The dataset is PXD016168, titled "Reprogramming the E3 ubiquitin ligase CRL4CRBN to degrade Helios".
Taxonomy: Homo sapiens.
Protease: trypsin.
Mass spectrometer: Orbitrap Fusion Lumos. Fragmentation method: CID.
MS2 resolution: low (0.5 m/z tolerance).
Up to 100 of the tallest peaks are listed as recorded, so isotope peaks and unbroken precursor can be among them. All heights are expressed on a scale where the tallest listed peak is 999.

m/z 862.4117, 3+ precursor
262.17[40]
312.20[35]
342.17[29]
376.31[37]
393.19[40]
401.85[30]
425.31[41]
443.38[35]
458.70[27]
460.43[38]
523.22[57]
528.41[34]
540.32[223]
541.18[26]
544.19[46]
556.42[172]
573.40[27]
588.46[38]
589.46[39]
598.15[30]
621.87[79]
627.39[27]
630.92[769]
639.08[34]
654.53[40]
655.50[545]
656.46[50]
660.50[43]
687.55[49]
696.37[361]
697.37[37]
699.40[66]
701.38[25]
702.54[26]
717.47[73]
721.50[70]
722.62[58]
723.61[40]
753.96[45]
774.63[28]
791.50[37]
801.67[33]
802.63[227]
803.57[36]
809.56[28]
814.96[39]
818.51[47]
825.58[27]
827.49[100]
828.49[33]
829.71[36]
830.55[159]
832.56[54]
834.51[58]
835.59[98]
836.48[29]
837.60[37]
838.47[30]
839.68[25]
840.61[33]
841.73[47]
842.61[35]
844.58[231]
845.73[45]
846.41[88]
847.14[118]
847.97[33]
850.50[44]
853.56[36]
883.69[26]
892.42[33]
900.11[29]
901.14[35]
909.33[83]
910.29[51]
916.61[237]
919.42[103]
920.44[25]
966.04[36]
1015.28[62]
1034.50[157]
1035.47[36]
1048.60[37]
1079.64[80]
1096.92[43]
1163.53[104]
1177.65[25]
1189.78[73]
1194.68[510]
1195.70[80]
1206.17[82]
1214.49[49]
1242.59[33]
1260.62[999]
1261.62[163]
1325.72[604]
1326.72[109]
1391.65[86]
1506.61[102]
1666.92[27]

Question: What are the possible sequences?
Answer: [+229.1629]-VNIVFNYDMPEDSDT[+27.9949]YLHR, 0.90

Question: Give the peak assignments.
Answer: 312.20: y2+ | 588.46: y4+ | 717.47: y5+ | 832.56: y6+ | 919.42: y7+ | 1034.50: y8+ | 1163.53: y9+ | 1260.62: y10+ | 630.92: y10++ | 1391.65: y11+ | 696.37: y11++ | 1506.61: y12+ | 753.96: y12++ | 835.59: y13++ | 892.42: y14++ | 966.04: y15++ | 443.38: b2+ | 556.42: b3+ | 655.50: b4+ | 802.63: b5+ | 916.61: b6+ | 1079.64: b7+ | 540.32: b7++ | 1194.68: b8+ | 1325.72: b9+ | 1666.92: b12+ | 1206.17: b18++ | 699.40: y5-H2O+ | 1242.59: y10-H2O+ | 1177.65: b8-NH3+ | 528.41: a3+ | 656.46: b4+ 13C | 803.57: b5+ 13C | 920.44: y7+ 13C | 1035.47: y8+ 13C | 1195.70: b8+ 13C | 1261.62: y10+ 13C | 1326.72: b9+ 13C

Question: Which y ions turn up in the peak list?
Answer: y2, y4, y5, y6, y7, y8, y9, y10, y11, y12, y13, y14 and y15.